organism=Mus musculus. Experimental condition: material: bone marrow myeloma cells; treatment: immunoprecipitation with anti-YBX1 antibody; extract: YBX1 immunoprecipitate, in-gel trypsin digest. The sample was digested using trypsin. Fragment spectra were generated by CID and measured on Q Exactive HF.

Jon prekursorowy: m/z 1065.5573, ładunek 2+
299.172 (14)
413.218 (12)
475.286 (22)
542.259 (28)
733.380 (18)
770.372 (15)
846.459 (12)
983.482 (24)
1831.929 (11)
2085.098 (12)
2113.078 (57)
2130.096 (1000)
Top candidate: [+57.0215]-LQNELDNVSTLLEEAEKK (confidence 40%)
Neutral mass: 2129.100 Da
Identified fragments:
mz,ion
299.172,b2
413.218,b3
475.286,y4
542.259,b4
733.380,y6
770.372,b6
846.459,y7
983.482,b8
1831.929,y16
2130.096,prec